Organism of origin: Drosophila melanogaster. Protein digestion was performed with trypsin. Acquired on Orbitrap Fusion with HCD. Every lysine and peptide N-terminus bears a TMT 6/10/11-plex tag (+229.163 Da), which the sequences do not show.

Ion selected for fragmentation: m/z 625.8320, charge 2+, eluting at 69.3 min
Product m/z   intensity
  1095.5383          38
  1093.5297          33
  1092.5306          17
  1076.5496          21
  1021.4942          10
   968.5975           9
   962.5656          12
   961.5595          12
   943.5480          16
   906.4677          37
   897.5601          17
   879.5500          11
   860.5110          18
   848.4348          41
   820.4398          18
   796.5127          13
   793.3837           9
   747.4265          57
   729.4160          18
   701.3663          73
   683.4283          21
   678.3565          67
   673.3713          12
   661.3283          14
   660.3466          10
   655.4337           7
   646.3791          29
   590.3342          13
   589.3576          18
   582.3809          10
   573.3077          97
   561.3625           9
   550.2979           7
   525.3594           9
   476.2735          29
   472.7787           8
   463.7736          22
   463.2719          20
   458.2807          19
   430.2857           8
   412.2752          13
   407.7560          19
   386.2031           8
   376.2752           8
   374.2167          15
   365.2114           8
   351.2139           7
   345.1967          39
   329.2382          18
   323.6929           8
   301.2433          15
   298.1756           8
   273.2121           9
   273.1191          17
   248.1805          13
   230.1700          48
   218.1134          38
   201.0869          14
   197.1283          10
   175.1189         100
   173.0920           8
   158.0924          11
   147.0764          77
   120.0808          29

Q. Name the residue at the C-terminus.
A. Arginine (R)

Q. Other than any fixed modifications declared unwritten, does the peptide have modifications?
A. Nope.

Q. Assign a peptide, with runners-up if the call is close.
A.
* DLDQFLDR (high, 99%)

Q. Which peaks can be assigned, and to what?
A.
175.1189	y1
573.3077	b3
701.3663	b4
678.3565	y5
230.1700	cleaved tag
848.4348	b5
345.1967	b1
906.4677	y7
120.0808	imm F
1076.5496	b7
458.2807	b2
820.4398	a5
273.1191	y2-NH3
661.3283	y5-NH3
673.3713	a4
158.0924	y1-NH3
660.3466	y5-H2O
793.3837	y6
386.2031	y3-NH3
430.2857	a2
550.2979	y4

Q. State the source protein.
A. Lipid droplet defective, isoform E (ldd, X2JG15), residues 1745 to 1752.

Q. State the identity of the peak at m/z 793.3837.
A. Assignment for m/z 793.3837: y6, i.e. the last 6 residues (DQFLDR), charge 1+.